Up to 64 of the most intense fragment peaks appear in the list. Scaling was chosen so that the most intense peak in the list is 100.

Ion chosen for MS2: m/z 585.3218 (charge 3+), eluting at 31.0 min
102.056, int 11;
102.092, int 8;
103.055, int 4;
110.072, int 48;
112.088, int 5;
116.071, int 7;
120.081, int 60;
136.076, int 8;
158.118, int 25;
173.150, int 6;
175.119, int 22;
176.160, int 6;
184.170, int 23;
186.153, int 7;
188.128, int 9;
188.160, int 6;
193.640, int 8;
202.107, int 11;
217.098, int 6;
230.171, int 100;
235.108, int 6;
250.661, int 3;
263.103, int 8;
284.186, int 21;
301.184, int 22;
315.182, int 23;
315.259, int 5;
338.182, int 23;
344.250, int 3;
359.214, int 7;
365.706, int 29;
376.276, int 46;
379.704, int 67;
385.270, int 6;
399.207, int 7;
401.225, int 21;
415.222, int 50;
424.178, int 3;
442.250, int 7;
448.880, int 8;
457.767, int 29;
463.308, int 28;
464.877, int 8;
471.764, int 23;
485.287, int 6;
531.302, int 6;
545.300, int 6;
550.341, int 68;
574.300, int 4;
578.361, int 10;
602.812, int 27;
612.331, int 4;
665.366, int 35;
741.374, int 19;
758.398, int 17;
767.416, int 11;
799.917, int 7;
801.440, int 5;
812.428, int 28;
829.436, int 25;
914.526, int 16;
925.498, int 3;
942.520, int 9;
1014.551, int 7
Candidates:
1. (tmt)-RNEEAIFDSSK(tmt): 99%
Molecular formula: C70[13C]8H126N18[15N]2O25; Mass error: +1.3 ppm; Share of listed intensity explained: 61%; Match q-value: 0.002; Protein: Titin (Ttn, A2ASS6); Species: Mus musculus; Observed mass: 1752.944 Da; Cleavage: one end was not made by the enzyme
Interpreted peaks: imm E at 102.056; imm R-NH3 at 112.088; imm F at 120.081; b1(2+) at 193.640; tag ion at 230.171; internal FD-CO at 235.108; b2(2+) at 250.661; internal FD at 263.103; b3(2+) at 315.182; y1 at 376.276; b4(2+) at 379.704; b5(2+) at 415.222; y2 at 463.308; b6(2+) at 471.764; b7(2+) at 545.300; y3 at 550.341; b8(2+) at 602.812; b3-NH3 at 612.331; y4 at 665.366; b4-NH3 at 741.374; b4 at 758.398; a5 at 801.440; y5 at 812.428; b5 at 829.436; a6 at 914.526; b6-NH3 at 925.498; b6 at 942.520

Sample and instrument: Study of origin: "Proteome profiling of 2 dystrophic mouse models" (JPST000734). The origin of the sample is Mus musculus. Conditions of this sample: strain: C57BL/6 background; material: tibialis anterior muscle; health: mixed: healthy and Duchenne muscular dystrophy models; time: 16 weeks of age; multiplexed genotypes: wild type, mdx, mdx52 (3 mice each); fraction: IEF fraction 57. Digestion: trypsin. These are HCD spectra acquired on Q Exactive.